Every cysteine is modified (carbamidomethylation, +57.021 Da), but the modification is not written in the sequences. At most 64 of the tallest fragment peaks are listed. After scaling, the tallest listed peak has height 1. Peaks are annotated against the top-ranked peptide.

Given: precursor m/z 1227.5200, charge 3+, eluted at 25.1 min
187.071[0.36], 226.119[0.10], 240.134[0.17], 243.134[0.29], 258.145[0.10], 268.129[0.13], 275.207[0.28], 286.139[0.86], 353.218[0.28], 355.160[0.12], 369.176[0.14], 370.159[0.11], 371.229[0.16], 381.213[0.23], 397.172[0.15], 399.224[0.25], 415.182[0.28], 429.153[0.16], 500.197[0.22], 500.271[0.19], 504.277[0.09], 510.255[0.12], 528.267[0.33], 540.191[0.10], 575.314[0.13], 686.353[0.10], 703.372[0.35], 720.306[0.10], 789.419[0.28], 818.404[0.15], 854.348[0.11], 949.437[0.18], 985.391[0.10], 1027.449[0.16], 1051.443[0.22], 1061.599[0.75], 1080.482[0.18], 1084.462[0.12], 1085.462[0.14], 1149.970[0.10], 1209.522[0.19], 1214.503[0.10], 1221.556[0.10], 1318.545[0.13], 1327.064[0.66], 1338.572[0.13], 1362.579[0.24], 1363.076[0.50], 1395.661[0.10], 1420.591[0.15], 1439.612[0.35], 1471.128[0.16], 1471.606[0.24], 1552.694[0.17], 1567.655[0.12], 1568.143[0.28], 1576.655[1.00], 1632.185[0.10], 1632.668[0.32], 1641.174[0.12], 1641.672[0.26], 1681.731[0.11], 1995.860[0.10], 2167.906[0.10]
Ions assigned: b(2) 187.071, int. PQ 226.119, int. IE 243.134, a(3) 258.145, b(3)-18 268.129, y(2) 275.207, b(3) 286.139, int. PQE 355.160, a(4) 371.229, b(4)-18 381.213, b(4) 399.224, int. PDTDA 500.197, a(5) 500.271, y(4) 504.277, b(5)-18 510.255, b(5) 528.267, y(5) 575.314, y(6)-17 686.353, y(6) 703.372, y(12)^2 720.306, y(7) 818.404, y(8) 949.437, b(10) 1027.449, y(9) 1080.482, y(19)^2 1084.462, y(20)^2 1149.970, y(10) 1209.522, y(21)^2 1214.503, y(23)-17^2 1318.545, y(23)^2 1327.064, y(11) 1338.572, y(24)^2 1362.579, y(24)^2 isotope 1363.076, y(12) 1439.612, y(13) 1552.694, y(28)-18^2 1567.655, y(28)-17^2 1568.143, y(28)^2 1576.655, y(29)-18^2 1632.185, y(29)-17^2 1632.668, y(29)^2 1641.174, y(29)^2 isotope 1641.672, y(14) 1681.731, y(17) 1995.860, y(19) 2167.906
Potential peptides:
#1 EGVIEPDTDAPQEMGDENAEITEEMMDQANDKK at M+1, probability 0.90
Calculated mass: 3678.5495 Da | Cleavages seen: 22 of 32 | Source protein: Hsc70-interacting protein (ST13, P50502) | Location: 86-118 | Measured neutral mass: 3679.538 Da (M+1 peak) | Order taken from the database: E1-G2, P6-D9, P11-Q12, G15-D16, E17-A19, N30-D31

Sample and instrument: Source species: Homo sapiens. The digestion used trypsin. Peptides were fragmented with HCD.